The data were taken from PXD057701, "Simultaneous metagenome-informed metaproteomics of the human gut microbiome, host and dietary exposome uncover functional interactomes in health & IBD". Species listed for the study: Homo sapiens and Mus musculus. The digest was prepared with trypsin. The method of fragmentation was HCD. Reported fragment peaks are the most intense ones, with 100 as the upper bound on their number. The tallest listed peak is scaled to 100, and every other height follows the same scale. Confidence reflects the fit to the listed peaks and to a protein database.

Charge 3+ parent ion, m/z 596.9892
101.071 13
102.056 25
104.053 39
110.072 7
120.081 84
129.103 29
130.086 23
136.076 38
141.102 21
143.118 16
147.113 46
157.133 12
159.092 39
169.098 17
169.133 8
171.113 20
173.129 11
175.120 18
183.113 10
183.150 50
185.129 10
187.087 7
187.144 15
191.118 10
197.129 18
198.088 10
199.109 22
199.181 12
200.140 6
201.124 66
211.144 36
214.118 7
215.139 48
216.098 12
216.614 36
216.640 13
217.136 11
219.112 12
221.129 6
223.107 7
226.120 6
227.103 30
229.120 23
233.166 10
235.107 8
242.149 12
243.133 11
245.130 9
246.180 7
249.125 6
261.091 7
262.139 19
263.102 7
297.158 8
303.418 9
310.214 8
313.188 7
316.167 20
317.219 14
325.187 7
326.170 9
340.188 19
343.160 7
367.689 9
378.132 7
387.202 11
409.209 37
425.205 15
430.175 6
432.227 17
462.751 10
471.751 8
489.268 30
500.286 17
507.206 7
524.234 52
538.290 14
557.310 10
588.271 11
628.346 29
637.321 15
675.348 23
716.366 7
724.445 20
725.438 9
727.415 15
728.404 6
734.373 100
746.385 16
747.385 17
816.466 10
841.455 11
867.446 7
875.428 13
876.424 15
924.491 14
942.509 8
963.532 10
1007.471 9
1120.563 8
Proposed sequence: APFALQVNTLPLN[Deamidated]FDK
Est. probability: 99%
Share of listed intensity explained: 37% | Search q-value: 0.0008 | From protein: Pregnancy zone protein (Pzp, Q61838) | Location: 1358-1373 | Stretches of unproven order: A1-P2
Fragment assignments:
101.071 → imm(Q)
120.081 → imm(F)
129.103 → y1-H2O
130.086 → y1-NH3
141.102 → a2
147.113 → y1
169.098 → b2
262.139 → y2
313.188 → internal-ALQ
316.167 → b3
326.170 → internal-PLN[Deamidated]
367.689 → y6²⁺
378.132 → internal-N[Deamidated]FD
387.202 → b4
409.209 → y3
500.286 → b5
507.206 → y4-NH3
524.234 → y4
557.310 → internal-PFALQ
588.271 → internal-PLN[Deamidated]FD
628.346 → b6
637.321 → y5
716.366 → y6-H2O
727.415 → b7
728.404 → y13-H2O²⁺
734.373 → y6
841.455 → b8
924.491 → b9-H2O
942.509 → b9